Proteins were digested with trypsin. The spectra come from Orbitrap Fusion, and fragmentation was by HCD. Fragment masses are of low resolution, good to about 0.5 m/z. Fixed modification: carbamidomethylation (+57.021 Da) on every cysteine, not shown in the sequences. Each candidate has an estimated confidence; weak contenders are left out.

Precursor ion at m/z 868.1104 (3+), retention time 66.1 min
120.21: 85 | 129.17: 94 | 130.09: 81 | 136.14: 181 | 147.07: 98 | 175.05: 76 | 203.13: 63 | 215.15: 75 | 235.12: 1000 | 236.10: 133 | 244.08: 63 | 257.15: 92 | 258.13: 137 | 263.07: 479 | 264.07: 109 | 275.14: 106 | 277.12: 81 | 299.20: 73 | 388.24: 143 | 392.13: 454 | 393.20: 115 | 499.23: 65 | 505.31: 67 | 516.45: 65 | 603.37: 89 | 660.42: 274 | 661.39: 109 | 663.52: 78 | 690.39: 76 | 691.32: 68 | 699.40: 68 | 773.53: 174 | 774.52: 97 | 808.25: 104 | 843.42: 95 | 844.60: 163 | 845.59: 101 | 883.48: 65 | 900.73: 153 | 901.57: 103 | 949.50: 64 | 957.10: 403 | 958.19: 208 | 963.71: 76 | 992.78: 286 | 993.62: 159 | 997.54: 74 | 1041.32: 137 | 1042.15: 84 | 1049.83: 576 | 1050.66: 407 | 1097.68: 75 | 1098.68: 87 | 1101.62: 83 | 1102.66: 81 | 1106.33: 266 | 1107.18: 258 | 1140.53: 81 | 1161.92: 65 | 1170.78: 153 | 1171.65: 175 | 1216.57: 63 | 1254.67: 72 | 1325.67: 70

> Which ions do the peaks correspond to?
147.07 y1 +K, 275.14 y2 +Q, 388.24 y3 +L, 516.45 y4 +Q, 603.37 y5 +S, 660.42 y6 +G, 773.53 y7 +L, 844.60 y8 +A, 1101.62 y10 +EQ, 1216.57 y11 +D, 808.25 y14++ +RIE, 843.42 y15++ +A, 900.73 y16++ +N, 957.10 y17++ +L, 992.78 y18++ +A, 1049.83 y19++ +N, 1106.33 y20++ +L, 1170.78 y21++ +E, 263.07 b2 +DF, 392.13 b3 +E, 505.31 b4 +L, 690.39 b6 +NA, 129.17 y1-H2O, 257.15 y2-H2O, 258.13 y2-NH3, 499.23 y4-NH3, 235.12 a2, 120.21 Imm-F, 393.20 b3 iso1, 661.39 y6 iso1, 774.52 y7 iso1, 845.59 y8 iso1

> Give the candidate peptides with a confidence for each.
DFELNALNARIEDEQALGSQLQK
Reliability: confident

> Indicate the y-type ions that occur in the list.
y1, y2, y3, y4, y5, y6, y7, y8, y10, y11, y14, y15, y16, y17, y18, y19, y20 and y21.

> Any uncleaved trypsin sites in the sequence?
1 (after R10).

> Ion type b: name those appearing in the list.
b2, b3, b4 and b6.